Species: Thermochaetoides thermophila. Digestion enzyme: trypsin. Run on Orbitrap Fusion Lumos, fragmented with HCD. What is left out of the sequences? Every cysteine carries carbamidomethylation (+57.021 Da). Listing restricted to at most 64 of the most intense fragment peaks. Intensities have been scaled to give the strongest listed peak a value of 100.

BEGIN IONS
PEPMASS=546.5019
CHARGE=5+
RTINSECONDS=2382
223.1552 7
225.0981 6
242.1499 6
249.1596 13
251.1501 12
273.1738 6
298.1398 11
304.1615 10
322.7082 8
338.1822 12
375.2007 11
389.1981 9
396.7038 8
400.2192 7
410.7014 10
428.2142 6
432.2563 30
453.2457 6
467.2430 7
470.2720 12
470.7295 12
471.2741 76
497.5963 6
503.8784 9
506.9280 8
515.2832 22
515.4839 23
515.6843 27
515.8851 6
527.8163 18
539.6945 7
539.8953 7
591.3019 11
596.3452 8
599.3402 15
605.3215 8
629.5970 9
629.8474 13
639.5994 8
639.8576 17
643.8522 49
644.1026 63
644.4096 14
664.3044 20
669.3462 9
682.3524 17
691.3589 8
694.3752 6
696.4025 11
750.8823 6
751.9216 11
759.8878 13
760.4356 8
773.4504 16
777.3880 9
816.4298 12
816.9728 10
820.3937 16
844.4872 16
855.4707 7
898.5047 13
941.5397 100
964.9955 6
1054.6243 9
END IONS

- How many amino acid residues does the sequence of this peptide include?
  It contains 24 residues.

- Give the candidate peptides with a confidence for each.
    GVGPEKDHIYLQLSHLPAEVLKER - secure, 99%

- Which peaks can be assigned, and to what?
  y2 at 304.16; y3 at 432.26; y4++ at 273.17; y5 at 644.41; y5++ at 322.71; y6 at 773.45; y7 at 844.49; y8 at 941.54; y8++ at 471.27; y9 at 1054.62; y9++ at 527.82; y10++ at 596.35; y11++ at 639.86; y12++ at 696.40; y13++ at 760.44; y14++ at 816.97; y15++ at 898.50; y15+++ at 599.34; y21^5 at 503.88; y22^5 at 515.28; b8 at 820.39; b8++ at 410.70; b9++ at 467.24; b11++ at 605.32; b12++ at 669.35; y13-NH3++ at 751.92; HI-CO internal at 223.16; SH internal at 225.10; LQ internal at 242.15; HI internal at 251.15; PAE internal at 298.14; LSH internal at 338.18; y22^5 iso1 at 515.48; y22^5 iso2 at 515.68; y22^5 iso3 at 515.89